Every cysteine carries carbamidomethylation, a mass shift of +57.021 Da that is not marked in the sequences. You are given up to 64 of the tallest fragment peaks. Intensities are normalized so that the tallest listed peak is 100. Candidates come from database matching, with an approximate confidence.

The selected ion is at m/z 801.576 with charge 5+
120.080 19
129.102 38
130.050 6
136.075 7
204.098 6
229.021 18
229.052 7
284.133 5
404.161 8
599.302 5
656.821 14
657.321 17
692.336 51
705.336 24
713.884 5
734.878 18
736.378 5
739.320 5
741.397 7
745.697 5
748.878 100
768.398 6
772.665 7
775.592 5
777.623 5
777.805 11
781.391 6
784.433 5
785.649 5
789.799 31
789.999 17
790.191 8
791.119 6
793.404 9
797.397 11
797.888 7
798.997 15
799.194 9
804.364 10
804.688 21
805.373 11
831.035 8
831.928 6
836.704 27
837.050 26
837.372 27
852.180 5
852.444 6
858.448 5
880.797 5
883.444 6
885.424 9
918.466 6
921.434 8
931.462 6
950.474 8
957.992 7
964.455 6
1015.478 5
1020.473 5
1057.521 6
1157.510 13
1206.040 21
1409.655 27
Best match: KCDPDAARAIVDALPPPCESACTVPTDVDKWFHHQ (prob. 90%)
Mods: only the fixed ones
Chemical formula: C173H263N49O55S3
Calculated mass: 4002.8451 Da
Intensity explained: 46%
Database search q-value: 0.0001
From protein: Inorganic pyrophosphatase (PPA1, Q15181)
Residues: 253-287
Organism: Homo sapiens
Neutral mass: 4002.844 Da
Order not shown by the fragments: K1-D3, P4-V11, P17-E19, S20-A21, C22-V24, P25-H33, H34-Q35
Fragment assignments: 120.080 immonium F, 130.050 y(1)-NH3, 284.133 y(2), 404.161 b(3), 599.302 b(11)^2, 656.821 b(12)^2, 657.321 b(12)^2 iso1, 692.336 b(13)^2, 705.336 y(11)^2, 745.697 b(21)^3, 748.878 b(14)^2, 797.397 b(15)^2, 804.364 y(20)^3, 836.704 y(21)^3, 885.424 y(14)^2, 964.455 y(16)^2, 1157.510 y(19)^2, 1206.040 y(20)^2, 1409.655 y(11)

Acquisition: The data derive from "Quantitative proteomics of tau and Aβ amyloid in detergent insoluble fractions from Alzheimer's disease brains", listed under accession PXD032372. The origin of the sample is Homo sapiens. Conditions of this sample: material: frontal cortex; clinical group: Alzheimer's disease. enzyme=Lys-N. How were the spectra acquired? On Orbitrap Eclipse, using HCD.